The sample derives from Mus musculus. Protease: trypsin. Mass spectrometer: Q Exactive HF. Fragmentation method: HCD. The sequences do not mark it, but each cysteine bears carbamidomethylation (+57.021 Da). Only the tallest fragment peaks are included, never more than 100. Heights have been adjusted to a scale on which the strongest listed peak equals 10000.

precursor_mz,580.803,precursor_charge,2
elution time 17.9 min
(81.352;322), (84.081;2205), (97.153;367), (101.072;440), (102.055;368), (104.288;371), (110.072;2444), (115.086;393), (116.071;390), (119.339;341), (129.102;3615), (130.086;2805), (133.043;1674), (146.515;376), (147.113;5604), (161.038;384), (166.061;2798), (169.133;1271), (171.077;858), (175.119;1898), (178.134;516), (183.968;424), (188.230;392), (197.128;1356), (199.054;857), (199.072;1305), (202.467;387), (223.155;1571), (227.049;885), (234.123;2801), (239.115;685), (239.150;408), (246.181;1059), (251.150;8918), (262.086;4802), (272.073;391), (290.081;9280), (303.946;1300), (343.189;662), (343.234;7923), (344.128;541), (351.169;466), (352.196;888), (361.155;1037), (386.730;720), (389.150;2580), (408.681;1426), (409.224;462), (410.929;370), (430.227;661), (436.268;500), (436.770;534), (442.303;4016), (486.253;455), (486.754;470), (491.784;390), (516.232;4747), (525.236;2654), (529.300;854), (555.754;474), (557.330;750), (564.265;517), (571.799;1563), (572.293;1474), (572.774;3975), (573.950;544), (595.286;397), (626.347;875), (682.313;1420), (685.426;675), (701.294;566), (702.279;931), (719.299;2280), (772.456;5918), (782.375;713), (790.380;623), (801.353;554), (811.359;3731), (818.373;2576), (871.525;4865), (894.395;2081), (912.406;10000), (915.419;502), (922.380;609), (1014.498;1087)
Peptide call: CEVSKDVPVK 99%
Molecular formula: C49H85N13O17S
Matched intensity: 52%
Order taken from the database: C1-E2
Labelled peaks:
290.081  b_2
343.234  y_3
772.456  y_7
147.113  y_1
871.525  y_8
262.086  a_2
442.303  y_4
129.102  y_1-H2O
130.086  y_1-NH3
389.150  b_3
818.373  b_7
719.299  b_6
84.081  Imm-K-NH3
133.043  a_1
571.799  precursor-H2O 2+
572.293  precursor-NH3 2+
197.128  VP internal
169.133  VP-CO internal
1014.498  b_9
246.181  y_2
361.155  a_3
702.279  b_6-NH3
557.330  y_5
386.730  y_7 2+
685.426  y_6
430.227  VSKD internal
790.380  a_7
701.294  b_6-H2O
801.353  b_7-NH3
436.770  y_8 2+ 13C
915.419  b_8
436.268  y_8 2+
272.073  b_2-H2O
491.784  y_9-H2O 2+
102.055  Imm-E
Another precursor seems to contribute: LHTESGEFSR/2 at m/z 581.78, with y_1 175.119, b_2 251.150, b_3 352.196, y_5 595.286, y_6 682.313, y_7 811.359, y_8 912.406